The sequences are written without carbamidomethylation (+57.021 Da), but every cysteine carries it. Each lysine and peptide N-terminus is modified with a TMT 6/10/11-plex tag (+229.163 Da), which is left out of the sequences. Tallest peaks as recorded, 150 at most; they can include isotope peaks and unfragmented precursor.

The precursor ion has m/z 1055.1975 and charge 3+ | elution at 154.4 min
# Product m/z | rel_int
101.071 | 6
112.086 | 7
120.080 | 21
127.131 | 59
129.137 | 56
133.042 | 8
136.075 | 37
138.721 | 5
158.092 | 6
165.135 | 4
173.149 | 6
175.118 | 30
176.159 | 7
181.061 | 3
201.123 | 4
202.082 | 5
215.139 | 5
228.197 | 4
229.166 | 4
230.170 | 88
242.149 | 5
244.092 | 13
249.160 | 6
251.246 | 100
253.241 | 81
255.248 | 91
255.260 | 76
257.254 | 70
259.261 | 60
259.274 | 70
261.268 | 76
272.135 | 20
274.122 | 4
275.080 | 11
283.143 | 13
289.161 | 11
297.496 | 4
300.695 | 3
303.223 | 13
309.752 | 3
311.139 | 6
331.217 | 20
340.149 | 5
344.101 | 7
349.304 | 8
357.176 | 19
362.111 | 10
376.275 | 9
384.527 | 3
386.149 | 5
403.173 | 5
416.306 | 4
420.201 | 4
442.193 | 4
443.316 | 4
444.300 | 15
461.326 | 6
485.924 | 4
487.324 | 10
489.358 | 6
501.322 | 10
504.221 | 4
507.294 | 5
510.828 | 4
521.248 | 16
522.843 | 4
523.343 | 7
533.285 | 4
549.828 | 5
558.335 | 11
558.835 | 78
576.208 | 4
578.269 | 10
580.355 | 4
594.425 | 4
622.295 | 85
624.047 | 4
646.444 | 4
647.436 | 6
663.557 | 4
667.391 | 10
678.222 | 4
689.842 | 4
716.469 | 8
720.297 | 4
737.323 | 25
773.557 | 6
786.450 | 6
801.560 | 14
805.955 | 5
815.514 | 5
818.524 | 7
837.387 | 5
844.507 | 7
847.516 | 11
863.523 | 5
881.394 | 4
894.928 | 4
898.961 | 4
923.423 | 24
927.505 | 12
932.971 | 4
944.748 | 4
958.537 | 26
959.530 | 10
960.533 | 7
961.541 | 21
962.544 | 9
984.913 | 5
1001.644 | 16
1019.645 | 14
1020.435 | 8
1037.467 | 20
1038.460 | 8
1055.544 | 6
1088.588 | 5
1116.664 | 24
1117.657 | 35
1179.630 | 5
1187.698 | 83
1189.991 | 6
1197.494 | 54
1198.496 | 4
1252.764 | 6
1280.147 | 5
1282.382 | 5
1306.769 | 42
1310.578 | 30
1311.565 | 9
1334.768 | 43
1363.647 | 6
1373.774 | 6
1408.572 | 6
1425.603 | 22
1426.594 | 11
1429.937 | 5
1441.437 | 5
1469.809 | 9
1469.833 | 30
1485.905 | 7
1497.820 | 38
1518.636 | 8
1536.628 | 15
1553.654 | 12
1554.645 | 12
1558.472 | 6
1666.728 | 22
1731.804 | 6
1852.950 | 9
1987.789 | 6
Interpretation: TLKAEN(+0.98)AFYLQDICNSVDTTMNR - near certain, 99%
Monoisotopic mass: 3162.5731 Da; Backbone bonds with an ion: 20 of 22; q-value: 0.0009; Organism: Mytilus galloprovincialis; Observed mass: 3162.571 Da
Fragment ions: imm(Q) at 101.071 | imm(R-NH3) at 112.086 | imm(F) at 120.080 | tag reporter at 127.131 | tag reporter at 129.137 | imm(C(cam)) at 133.042 | imm(Y) at 136.075 | y1-NH3 at 158.092 | y1 at 175.118 | internal-NS at 202.082 | intact tag at 230.170 | internal-LQ at 242.149 | internal-QD at 244.092 | y2-NH3 at 272.135 | internal-IC at 274.122 | internal-CN at 275.080 | internal-FY-CO at 283.143 | y2 at 289.161 | a1 at 303.223 | internal-FY at 311.139 | b1 at 331.217 | internal-CNS-H2O at 344.101 | internal-LQD at 357.176 | internal-CNS at 362.111 | y3-NH3 at 403.173 | a2 at 416.306 | y3 at 420.201 | b2 at 444.300 | b5²⁺ at 501.322 | y4-NH3 at 504.221 | y4 at 521.248 | b6-H2O²⁺ at 549.828 | b6²⁺ at 558.835 | y5 at 622.295 | y6-NH3 at 720.297 | y6 at 737.323 | a3 at 773.557 | b3 at 801.560 | b10²⁺ at 805.955 | y8 at 923.423 | b12²⁺ at 927.505 | b5 at 1001.644 | y9-NH3 at 1020.435 | y9 at 1037.467 | b6 at 1116.664 | b7 at 1187.698 | y10 at 1197.494 | y10 13C at 1198.496 | a8 at 1306.769 | y11 at 1310.578 | b8 at 1334.768 | y12-NH3 at 1408.572 | y12 at 1425.603 | y12 13C at 1426.594 | a9 at 1469.833 | b9 at 1497.820 | y13-NH3 at 1536.628 | y13 at 1553.654 | y13 13C at 1554.645

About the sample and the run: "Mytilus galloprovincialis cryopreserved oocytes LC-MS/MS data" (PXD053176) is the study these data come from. The sample was taken from Mytilus galloprovincialis. Sample conditions: material: oocytes; multiplexed conditions: seawater control, DMSO 1.5 M, ethylene glycol 1.5 M, each cryoprotectant with flash freezing or monitored slow freezing; fraction: 5. The proteins underwent trypsin digestion. For these measurements the instrument was LTQ Orbitrap Elite.